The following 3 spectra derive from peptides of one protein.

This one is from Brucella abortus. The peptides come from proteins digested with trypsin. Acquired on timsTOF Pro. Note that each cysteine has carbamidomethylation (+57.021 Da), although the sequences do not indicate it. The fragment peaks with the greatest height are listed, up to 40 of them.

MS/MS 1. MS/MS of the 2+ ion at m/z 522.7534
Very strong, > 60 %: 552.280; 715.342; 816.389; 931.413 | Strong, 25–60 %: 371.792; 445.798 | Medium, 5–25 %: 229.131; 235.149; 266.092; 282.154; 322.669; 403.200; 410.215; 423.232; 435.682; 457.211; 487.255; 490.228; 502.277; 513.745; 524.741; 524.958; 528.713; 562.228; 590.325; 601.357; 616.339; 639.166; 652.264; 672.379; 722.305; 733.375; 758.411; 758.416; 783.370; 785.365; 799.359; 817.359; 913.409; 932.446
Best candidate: IDTYYVDR [high]
Ions assigned:
m/z 552.280: y4
m/z 715.342: y5
m/z 816.389: y6
m/z 931.413: y7
m/z 799.359: y6-NH3
m/z 913.409: y7-H2O
m/z 457.211: y7-H2O++
m/z 513.745: parent-H2O++

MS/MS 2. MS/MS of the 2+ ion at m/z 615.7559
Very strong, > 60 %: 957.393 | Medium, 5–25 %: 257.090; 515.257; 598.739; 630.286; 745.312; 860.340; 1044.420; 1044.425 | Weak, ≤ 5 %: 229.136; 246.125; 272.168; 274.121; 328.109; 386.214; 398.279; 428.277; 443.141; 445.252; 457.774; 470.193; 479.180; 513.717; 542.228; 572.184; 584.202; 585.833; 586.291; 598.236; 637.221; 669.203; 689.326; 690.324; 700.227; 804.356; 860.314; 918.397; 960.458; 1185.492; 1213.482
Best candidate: WSPDDDENPR [high]
Ions assigned:
m/z 386.214: y3
m/z 515.257: y4
m/z 630.286: y5
m/z 745.312: y6
m/z 860.340: y7
m/z 957.393: y8
m/z 1044.425: y9
m/z 274.121: b2
m/z 470.193: y8-H2O++
m/z 246.125: a2
m/z 443.141: internal-PDDD
m/z 572.184: internal-PDDDE

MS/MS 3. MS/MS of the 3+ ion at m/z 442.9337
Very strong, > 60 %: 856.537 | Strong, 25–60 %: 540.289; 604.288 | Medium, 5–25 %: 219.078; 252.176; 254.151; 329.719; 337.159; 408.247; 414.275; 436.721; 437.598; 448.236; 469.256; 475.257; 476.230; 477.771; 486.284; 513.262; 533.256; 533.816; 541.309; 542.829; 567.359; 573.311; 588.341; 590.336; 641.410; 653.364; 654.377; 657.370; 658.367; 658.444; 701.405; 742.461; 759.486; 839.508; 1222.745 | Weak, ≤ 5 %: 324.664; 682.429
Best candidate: NKIDPTLTLRR [high]
Ions assigned:
m/z 658.444: y5
m/z 329.719: y5++
m/z 759.486: y6
m/z 856.537: y7
m/z 486.284: y8++
m/z 542.829: y9++
m/z 641.410: y5-NH3
m/z 742.461: y6-NH3
m/z 839.508: y7-NH3
m/z 477.771: y8-NH3++
m/z 533.816: y9-H2O++
m/z 682.429: internal-PTLTLR

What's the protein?
Succinate dehydrogenase iron-sulfur subunit (sdhB, Q57AZ5).

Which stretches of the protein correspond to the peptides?
WSPDDDENPR (35-44), IDTYYVDR (45-52), NKIDPTLTLRR (68-78).

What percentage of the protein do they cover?
29 out of 259 residues (11%).